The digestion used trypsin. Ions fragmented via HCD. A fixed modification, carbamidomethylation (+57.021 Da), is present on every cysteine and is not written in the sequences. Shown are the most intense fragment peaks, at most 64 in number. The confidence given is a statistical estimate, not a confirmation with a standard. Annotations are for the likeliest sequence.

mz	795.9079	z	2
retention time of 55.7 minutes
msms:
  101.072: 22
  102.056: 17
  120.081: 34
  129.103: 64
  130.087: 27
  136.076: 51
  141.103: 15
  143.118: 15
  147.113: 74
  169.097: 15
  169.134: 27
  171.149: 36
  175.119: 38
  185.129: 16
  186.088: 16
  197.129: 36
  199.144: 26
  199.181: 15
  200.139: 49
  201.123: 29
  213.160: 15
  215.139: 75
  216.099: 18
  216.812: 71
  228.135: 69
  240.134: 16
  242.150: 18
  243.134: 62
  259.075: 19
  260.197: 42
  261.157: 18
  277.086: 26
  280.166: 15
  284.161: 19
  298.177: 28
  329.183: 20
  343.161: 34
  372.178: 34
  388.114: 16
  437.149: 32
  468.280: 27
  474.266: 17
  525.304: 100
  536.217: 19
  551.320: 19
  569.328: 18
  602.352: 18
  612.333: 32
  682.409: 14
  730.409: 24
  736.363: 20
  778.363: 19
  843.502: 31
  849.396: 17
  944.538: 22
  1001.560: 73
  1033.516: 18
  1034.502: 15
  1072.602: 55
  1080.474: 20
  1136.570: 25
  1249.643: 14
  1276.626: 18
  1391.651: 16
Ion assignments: 101.072 immonium Q; 102.056 immonium E; 129.103 y1-18; 130.087 y1-17; 147.113 y1; 215.139 a2; 243.134 b2; 260.197 y2; 343.161 int NDI; 372.178 b3; 602.352 y5; 730.409 y6; 944.538 y8; 1001.560 y9; 1072.602 y10
Putative peptide: LEEM[Oxidation]AGTIQNDILK, 99%
Elemental formula: C67H115N17O25S; Error: +2.6 ppm; Intensity explained: 33%; Bonds covered: 9 of 13; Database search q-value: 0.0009